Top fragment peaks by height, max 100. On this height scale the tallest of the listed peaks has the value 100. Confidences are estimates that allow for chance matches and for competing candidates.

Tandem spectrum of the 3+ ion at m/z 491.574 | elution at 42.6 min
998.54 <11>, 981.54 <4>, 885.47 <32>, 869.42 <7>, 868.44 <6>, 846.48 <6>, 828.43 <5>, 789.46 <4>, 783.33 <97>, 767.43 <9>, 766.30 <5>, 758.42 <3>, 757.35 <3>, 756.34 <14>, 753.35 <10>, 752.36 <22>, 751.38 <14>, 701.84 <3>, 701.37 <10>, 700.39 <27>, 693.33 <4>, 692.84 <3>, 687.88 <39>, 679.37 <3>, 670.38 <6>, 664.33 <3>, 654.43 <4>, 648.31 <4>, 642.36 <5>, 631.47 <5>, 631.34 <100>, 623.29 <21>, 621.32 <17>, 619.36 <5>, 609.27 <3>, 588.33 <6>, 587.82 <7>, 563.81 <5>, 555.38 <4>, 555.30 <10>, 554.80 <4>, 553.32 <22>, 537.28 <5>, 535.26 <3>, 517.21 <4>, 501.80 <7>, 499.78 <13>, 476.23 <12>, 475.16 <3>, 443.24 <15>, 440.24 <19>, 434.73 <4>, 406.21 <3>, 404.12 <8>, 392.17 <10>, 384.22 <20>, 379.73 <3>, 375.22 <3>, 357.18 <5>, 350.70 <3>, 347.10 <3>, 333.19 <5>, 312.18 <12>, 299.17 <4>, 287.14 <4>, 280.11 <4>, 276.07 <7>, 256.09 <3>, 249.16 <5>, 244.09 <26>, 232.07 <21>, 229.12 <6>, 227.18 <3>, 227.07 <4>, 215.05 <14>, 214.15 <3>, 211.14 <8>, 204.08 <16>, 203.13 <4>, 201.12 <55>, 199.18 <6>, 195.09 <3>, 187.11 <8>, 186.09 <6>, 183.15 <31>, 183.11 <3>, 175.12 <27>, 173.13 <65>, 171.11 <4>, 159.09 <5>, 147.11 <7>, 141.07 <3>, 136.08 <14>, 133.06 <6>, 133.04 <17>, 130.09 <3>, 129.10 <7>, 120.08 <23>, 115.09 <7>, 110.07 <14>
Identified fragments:
| m/z | ion |
|---|---|
| 175.12 | y1 +R |
| 312.18 | y2 +H |
| 440.24 | y3 +Q |
| 553.32 | y4 +L |
| 700.39 | y5 +F |
| 350.70 | y5++ |
| 828.43 | y6 +Q |
| 885.47 | y7 +G |
| 443.24 | y7++ |
| 998.54 | y8 +L |
| 499.78 | y8++ |
| 563.81 | y9++ +Q |
| 621.32 | y10++ +N[+0.9840] |
| 232.07 | b2 +AC[+57.0215] |
| 347.10 | b3 +N[+0.9840] |
| 475.16 | b4 +Q |
| 406.21 | y6-NH3++ |
| 868.44 | y7-NH3 |
| 434.73 | y7-NH3++ |
| 981.54 | y8-NH3 |
| 555.30 | y9-NH3++ |
| 692.84 | y11-NH3++ |
| 204.08 | a2 |
| 299.17 | int QLG |
| 357.18 | int N[+0.9840]QL |
| 404.12 | int C[+57.0215]N[+0.9840]Q |
| 517.21 | int C[+57.0215]N[+0.9840]QL |
| 110.07 | immonium H |
| 120.08 | immonium F |
| 133.04 | immonium C(cam) |
| 693.33 | y11-NH3++ 13C |
Proposed peptide: AC[+57.0215]N[+0.9840]QLGQFLQHR
Est. probability: 99%
Chemical formula: C62H97N21O19S; Intensity explained: 31%; Cleavages seen: 10 of 11; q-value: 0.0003; Neutral mass: 1471.700 Da; Order taken from the database: A1-C2

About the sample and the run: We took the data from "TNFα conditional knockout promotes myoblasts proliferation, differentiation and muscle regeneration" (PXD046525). Material from Mus musculus was analysed. The enzyme used for digestion was trypsin. Measured on Orbitrap Exploris 480 (HCD).